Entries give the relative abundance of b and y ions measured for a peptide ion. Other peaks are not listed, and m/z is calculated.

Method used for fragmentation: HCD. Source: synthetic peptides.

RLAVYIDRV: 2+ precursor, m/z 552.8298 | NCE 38
118.086	0.05 = y_1+
270.192	0.04 = b_2+
274.187	0.80 = y_2+
341.230	0.08 = b_3+
389.214	0.04 = y_3+
440.298	0.42 = b_4+
494.290	0.18 = b_8++
502.298	0.08 = y_4+
603.361	0.73 = b_5+
665.362	0.29 = y_5+
716.445	0.25 = b_6+
764.430	0.15 = y_6+
831.472	1.00 = b_7+
835.467	0.39 = y_7+
948.551	0.29 = y_8+

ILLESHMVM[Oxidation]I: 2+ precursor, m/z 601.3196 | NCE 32
132.102	0.22 = y_1+
227.175	1.00 = b_2+
279.137	0.31 = y_2+
340.259	0.04 = b_3+
378.206	0.05 = y_3+
509.246	0.04 = y_4+
646.305	0.12 = y_5+
693.393	0.10 = b_6+
733.337	0.21 = y_6+
824.433	0.19 = b_7+
862.380	0.25 = y_7+
923.502	0.21 = b_8+
975.464	0.75 = y_8+
1088.548	0.25 = y_9+

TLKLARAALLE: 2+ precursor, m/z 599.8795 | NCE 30
148.060	0.30 = y_1+
215.139	0.79 = b_2+
261.145	0.47 = y_2+
343.234	0.17 = b_3+
374.229	0.18 = y_3+
413.269	0.19 = b_8++
445.266	0.13 = y_4+
456.318	0.28 = b_4+
469.811	0.62 = b_9++
492.814	1.00 = y_9++
516.303	0.39 = y_5+
526.353	0.56 = b_10++
527.355	0.04 = b_5+
549.356	0.09 = y_10++
672.404	0.30 = y_6+
683.456	0.06 = b_6+
743.441	0.76 = y_7+
754.493	0.05 = b_7+
825.531	0.18 = b_8+
856.525	1.00 = y_8+
938.615	0.53 = b_9+
984.620	0.83 = y_9+
1051.699	0.17 = b_10+

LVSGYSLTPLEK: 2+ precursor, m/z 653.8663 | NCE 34
147.113	0.05 = y_1+
213.160	0.36 = b_2+
276.155	0.12 = y_2+
300.192	0.05 = b_3+
357.213	0.02 = b_4+
389.239	0.04 = y_3+
486.292	1.00 = y_4+
587.340	0.22 = y_5+
700.424	0.11 = y_6+
787.456	0.31 = y_7+
950.519	0.07 = y_8+
1007.541	0.12 = y_9+
1094.573	0.57 = y_10+
1193.641	0.04 = y_11+

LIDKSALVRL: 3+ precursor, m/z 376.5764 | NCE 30
227.175	0.04 = b_2+
288.203	0.07 = y_2+
371.229	0.02 = b_7++
387.271	0.33 = y_3+
393.763	0.23 = y_7++
451.277	0.25 = y_8++
498.814	0.05 = b_9++
500.355	0.25 = y_4+
507.819	0.13 = y_9++
571.393	0.35 = y_5+
628.366	0.02 = b_6+
658.425	1.00 = y_6+
786.520	0.12 = y_7+
901.547	0.11 = y_8+